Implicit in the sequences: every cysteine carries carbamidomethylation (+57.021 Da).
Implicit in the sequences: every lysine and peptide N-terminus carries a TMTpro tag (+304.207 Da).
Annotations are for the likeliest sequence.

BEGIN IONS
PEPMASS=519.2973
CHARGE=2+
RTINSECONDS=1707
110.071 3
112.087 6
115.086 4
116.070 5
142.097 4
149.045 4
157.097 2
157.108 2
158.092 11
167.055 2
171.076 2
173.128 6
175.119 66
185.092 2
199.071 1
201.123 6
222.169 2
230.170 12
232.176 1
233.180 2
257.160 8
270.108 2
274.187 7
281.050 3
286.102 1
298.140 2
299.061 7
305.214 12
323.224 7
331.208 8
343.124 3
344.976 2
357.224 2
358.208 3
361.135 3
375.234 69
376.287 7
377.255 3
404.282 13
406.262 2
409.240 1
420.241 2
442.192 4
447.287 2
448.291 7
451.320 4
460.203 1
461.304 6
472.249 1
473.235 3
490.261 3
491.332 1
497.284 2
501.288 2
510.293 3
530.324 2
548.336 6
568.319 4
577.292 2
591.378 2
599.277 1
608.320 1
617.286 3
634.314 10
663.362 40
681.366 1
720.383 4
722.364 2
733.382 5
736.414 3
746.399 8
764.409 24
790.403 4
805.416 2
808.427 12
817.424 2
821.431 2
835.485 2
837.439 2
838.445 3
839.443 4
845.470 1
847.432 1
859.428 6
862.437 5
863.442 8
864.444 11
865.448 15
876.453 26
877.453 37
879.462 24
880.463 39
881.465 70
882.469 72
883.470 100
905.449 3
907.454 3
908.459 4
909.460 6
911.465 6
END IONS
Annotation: 175.119 -> y1, 274.187 -> y2, 375.234 -> y3, 490.261 -> y4, 577.292 -> y5, 634.314 -> y6, 404.282 -> b1, 461.304 -> b2, 548.336 -> b3, 663.362 -> b4, 764.409 -> b5, 157.108 -> y1-H2O, 158.092 -> y1-NH3, 257.160 -> y2-NH3, 357.224 -> y3-H2O, 358.208 -> y3-NH3, 472.249 -> y4-H2O, 473.235 -> y4-NH3, 617.286 -> y6-NH3, 530.324 -> b3-H2O, 746.399 -> b5-H2O, 845.470 -> b6-H2O, 376.287 -> a1, 736.414 -> a5, 510.293 -> precursor-H2O 2+, 361.135 -> int. GSDT, 112.087 -> imm(R-NH3), 305.214 -> cleaved tag
Match: VGSDTVR
P(correct): 99%
PTMs: only the fixed ones
Theoretical neutral mass: 1036.5838 Da
Bonds covered: 6 of 6
From protein: Lysyl oxidase homolog 1 (LOXL1, Q08397)
Measured neutral mass: 1036.580 Da
Order not shown by the fragments: none

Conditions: Sampled organism(s): Homo sapiens. The digestion used trypsin. Precursors were fragmented using HCD; instrument: Orbitrap Exploris 480.